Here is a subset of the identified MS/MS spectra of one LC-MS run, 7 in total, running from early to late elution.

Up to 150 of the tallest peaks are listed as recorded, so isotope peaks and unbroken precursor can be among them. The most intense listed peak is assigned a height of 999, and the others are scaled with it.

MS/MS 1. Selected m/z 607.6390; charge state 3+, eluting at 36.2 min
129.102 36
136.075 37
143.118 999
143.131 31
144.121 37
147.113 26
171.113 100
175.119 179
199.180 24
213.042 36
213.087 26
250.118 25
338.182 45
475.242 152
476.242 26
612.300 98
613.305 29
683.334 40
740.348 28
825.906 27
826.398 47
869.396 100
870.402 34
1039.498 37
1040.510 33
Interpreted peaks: 136.075: imm Y; 143.118: a2; 144.121: a2 M+1; 171.113: b2; 175.119: y1; 213.087: int. PD; 338.182: y2; 475.242: y3; 476.242: y3 M+1; 612.300: y4; 613.305: y4 M+1; 683.334: y5; 825.906: y13^2; 1039.498: b9; 1040.510: b9 M+1
Sequences that fit:
* GIPDERLEEVAHHYR - very high
PTMs: none | Bonds covered: 7 of 14 | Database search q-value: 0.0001 | Measured neutral mass: 1819.895 Da

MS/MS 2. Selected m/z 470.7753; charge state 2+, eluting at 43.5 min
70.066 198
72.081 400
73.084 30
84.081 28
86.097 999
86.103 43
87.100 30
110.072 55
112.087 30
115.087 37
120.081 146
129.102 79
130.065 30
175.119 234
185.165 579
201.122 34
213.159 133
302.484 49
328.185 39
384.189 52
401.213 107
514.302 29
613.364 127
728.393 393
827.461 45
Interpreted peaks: 70.066: imm P; 72.081: imm V; 73.084: imm V M+1; 86.097: imm L/I; 87.100: imm L/I M+1; 112.087: imm R-NH3; 175.119: y1; 185.165: a2; 213.159: b2; 328.185: b3; 384.189: y3-NH3; 401.213: y3; 514.302: y4; 613.364: y5; 728.393: y6; 827.461: y7
Sequences that fit:
* IVDVLPER - very high
PTMs: none | Bonds covered: 6 of 7 | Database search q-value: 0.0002 | Measured neutral mass: 939.536 Da

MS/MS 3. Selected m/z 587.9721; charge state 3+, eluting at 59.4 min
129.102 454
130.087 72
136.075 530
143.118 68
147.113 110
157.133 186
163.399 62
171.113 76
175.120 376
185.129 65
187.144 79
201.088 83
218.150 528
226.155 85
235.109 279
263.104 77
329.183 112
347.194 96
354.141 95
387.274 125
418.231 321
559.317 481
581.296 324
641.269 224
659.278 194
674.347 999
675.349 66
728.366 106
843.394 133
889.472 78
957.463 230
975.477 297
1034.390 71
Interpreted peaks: 175.120: y1; 226.155: b2; 387.274: y3; 559.317: y5; 674.347: y6; 675.349: y6 M+1; 957.463: b9-H2O; 975.477: b9
Sequences that fit:
* KPTVEFGDTIDGDLVR - high
PTMs: none | Bonds covered: 6 of 15 | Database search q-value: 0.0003 | Measured neutral mass: 1760.894 Da
Probably mixed in: TDHFGTMEDFYAEAK [z=3] - 147.113: y1; 218.150: y2; 347.194: y3; 354.141: b3; 418.231: y4; 581.296: y5; 659.278: b6; 728.366: y6; 843.394: y7; 1034.390: b9

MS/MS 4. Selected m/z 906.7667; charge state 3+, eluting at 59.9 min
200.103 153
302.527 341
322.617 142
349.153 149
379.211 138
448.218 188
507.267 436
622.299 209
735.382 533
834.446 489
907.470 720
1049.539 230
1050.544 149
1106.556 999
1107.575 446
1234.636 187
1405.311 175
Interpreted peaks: 200.103: int. AQ; 379.211: y3; 507.267: y4; 622.299: y5; 735.382: y6; 834.446: y7; 1049.539: y10; 1050.544: y10 M+1; 1106.556: y11; 1234.636: y12
Sequences that fit:
* EPASVGAQTNDSQAGAQGGSAVLDQFGR - high
PTMs: none | Bonds covered: 8 of 27 | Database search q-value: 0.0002 | Measured neutral mass: 2717.278 Da

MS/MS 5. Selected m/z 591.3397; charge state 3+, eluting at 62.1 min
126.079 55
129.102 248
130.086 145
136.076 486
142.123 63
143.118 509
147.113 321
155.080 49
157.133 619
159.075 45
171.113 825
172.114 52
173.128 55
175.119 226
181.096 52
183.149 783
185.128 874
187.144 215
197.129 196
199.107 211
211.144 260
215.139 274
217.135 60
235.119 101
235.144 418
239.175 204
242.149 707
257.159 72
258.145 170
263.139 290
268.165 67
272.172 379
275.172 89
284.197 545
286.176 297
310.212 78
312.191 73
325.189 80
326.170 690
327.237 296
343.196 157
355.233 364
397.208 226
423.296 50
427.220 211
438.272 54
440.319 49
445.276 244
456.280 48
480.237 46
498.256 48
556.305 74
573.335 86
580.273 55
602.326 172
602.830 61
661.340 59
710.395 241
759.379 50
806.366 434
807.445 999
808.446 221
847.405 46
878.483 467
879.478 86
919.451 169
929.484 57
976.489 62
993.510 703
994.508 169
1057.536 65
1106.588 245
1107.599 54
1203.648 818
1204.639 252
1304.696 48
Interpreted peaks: 129.102: y1-H2O; 130.086: y1-NH3; 143.118: a2; 147.113: y1; 157.133: int. IA-CO; 171.113: b2; 172.114: b2 M+1; 181.096: int. TP-H2O; 183.149: int. PL-CO; 185.128: int. IA; 187.144: int. LT-CO; 197.129: int. LT-H2O; 199.107: int. TP; 211.144: int. PL; 215.139: int. LT; 235.119: int. PH; 242.149: int. LQ; 257.159: y2-H2O; 258.145: y2-NH3; 268.165: int. ALT-H2O; 275.172: y2; 284.197: b3; 286.176: int. ALT; 312.191: int. LTP; 326.170: int. PLD; 327.237: a4; 355.233: b4; 397.208: int. PLDA; 427.220: int. TPLD; 445.276: y4; 556.305: y5-NH3; 573.335: y5; 602.326: y11^2; 602.830: y11^2 M+1; 661.340: int. PHQGLQ; 710.395: y6; 807.445: y7; 808.446: y7 M+1; 878.483: y8; 976.489: y9-NH3; 993.510: y9; 994.508: y9 M+1; 1106.588: y10; 1107.599: y10 M+1; 1203.648: y11; 1304.696: y12
Sequences that fit:
* LGIALTPLDAPHQGLQK - very high
PTMs: none | Bonds covered: 14 of 16 | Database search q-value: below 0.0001 | Measured neutral mass: 1770.997 Da

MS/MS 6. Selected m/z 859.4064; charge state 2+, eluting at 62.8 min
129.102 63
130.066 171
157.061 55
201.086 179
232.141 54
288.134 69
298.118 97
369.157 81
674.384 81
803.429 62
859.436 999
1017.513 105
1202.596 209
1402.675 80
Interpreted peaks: 129.102: y1-H2O; 201.086: int. AE; 288.134: a2; 298.118: b2-H2O; 369.157: b3-H2O; 674.384: y7; 803.429: y8; 1017.513: y10; 1202.596: y12; 1402.675: y14
Sequences that fit:
* EWAEGQDVESAANALK - high
PTMs: none | Bonds covered: 5 of 15 | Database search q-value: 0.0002 | Measured neutral mass: 1716.798 Da

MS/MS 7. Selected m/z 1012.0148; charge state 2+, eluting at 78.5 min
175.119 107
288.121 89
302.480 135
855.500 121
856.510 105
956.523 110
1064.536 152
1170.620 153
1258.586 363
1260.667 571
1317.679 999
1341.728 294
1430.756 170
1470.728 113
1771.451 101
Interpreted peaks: 175.119: y1; 288.121: b3; 1064.536: y10; 1258.586: b13; 1260.667: y12; 1317.679: y13; 1430.756: y14
Sequences that fit:
* SEAYAALGPVPDSVASAYVR - high
PTMs: none | Bonds covered: 7 of 19 | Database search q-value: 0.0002 | Measured neutral mass: 2022.015 Da

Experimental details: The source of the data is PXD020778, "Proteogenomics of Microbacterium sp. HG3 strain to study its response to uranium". Species of origin: Microbacterium sp. Conditions of this sample: strain: HG3. Protease for the digest: trypsin. Tandem mass spectra were obtained on Q Exactive HF.